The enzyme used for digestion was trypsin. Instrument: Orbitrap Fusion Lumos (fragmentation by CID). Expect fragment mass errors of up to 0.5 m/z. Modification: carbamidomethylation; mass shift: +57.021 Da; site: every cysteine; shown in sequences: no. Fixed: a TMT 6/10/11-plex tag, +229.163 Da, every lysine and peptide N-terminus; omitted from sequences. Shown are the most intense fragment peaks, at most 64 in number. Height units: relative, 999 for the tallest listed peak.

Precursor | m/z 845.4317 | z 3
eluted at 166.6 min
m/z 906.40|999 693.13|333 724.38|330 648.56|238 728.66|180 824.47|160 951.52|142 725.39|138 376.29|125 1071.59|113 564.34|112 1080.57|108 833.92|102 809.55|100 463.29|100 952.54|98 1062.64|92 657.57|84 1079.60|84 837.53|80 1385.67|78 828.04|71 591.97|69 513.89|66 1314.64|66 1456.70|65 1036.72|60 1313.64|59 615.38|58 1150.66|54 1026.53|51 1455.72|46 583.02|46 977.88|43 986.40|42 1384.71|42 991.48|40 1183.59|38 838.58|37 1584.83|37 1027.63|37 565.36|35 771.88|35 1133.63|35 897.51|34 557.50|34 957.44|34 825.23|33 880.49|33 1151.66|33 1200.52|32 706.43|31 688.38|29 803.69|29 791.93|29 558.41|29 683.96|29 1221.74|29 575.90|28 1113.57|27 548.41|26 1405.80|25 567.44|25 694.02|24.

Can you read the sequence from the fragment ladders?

The precursor sits at m/z 845.4317 with charge 3+, so the neutral mass is 2533.273 Da.

The y ladder begins at 19.018 (water plus a proton) and is read from the C-terminus:
y1 376.29: +357.27 = K(+229.16)
y2 463.29: +87.00 = S
y3 564.34: +101.05 = T
y4 724.38: +160.04 = C(+57.02)
y5 837.53: +113.15 = L/I
y6 951.52: +113.99 = N
y7 1079.60: +128.08 = Q
y8 1150.66: +71.06 = A
y9 1221.74: +71.08 = A
From the last y ion to the whole peptide (MH+): 1312.54 = a gap, left open

b-ion ladder, read starting at the N-terminus, from a single proton (1.007):
b? 1026.53: +1025.52 = a gap, left open
b? 1113.57: +87.04 = S
b? 1200.52: +86.95 = S
b? 1313.64: +113.12 = L/I
b? 1384.71: +71.07 = A
b? 1455.72: +71.01 = A

Combined: {1025.52}SSLAAQNLCTSK. These steps give only the mass of each gap. Any L could be I.

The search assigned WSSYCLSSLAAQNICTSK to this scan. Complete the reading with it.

Gap 1025.52 -> (tmt)-WSSYC(cam)L (1025.484)
Peptide mass: 2533.271 Da (calculated).

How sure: very strong
Peak identities:
* 376.29 = y1
* 463.29 = y2
* 564.34 = y3
* 724.38 = y4
* 837.53 = y5
* 951.52 = y6
* 1079.60 = y7
* 1150.66 = y8
* 575.90 = y8^2
* 1221.74 = y9
* 1026.53 = b6
* 1113.57 = b7
* 1200.52 = b8
* 1313.64 = b9
* 657.57 = b9^2
* 1384.71 = b10
* 693.13 = b10^2
* 1455.72 = b11
* 728.66 = b11^2
* 906.40 = b14^2
* 1036.72 = b16^2
* 706.43 = y4-H2O
* 1062.64 = y7-NH3
* 1133.63 = y8-NH3
* 648.56 = b9-H2O^2
* 683.96 = b10-H2O^2
* 565.36 = y3 M+1
* 725.39 = y4 M+1
* 838.58 = y5 M+1
* 952.54 = y6 M+1
* 1151.66 = y8 M+1